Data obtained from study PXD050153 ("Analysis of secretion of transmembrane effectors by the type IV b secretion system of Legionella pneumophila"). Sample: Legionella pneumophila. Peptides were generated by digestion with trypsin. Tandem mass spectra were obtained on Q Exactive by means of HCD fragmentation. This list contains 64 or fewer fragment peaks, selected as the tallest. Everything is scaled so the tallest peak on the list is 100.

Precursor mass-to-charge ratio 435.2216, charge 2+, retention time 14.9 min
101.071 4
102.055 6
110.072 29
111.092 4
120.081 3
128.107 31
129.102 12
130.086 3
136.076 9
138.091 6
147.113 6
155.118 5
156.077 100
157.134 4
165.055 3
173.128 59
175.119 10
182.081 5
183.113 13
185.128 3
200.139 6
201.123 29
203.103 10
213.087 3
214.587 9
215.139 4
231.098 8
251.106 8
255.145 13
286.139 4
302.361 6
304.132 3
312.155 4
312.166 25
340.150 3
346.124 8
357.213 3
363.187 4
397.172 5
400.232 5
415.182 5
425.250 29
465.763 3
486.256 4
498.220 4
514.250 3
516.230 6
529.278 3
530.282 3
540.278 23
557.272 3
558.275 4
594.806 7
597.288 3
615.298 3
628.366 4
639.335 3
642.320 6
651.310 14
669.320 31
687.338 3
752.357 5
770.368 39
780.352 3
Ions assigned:
* 156.077 = y1 +H
* 255.145 = y2 +V
* 312.166 = y3 +G
* 425.250 = y4 +L
* 540.278 = y5 +D
* 669.320 = y6 +E
* 770.368 = y7 +T
* 201.123 = b2 +VT
* 558.275 = b5 +EDL
* 615.298 = b6 +G
* 651.310 = y6-H2O
* 752.357 = y7-H2O
* 183.113 = b2-H2O
* 312.155 = b3-H2O
* 597.288 = b6-H2O
* 173.128 = a2
* 530.282 = a5
* 203.103 = TE-CO internal
* 213.087 = TE-H2O internal
* 231.098 = TE internal
* 286.139 = DLG internal
* 346.124 = TED internal
* 415.182 = EDLG internal
* 102.055 = immonium E
* 110.072 = immonium H
First choice: VTEDLGVH
Confidence: 99%
Precursor mass error: -0.5 ppm
Explained intensity: 69%
Observed mass: 868.429 Da
Termini: one end was not made by the enzyme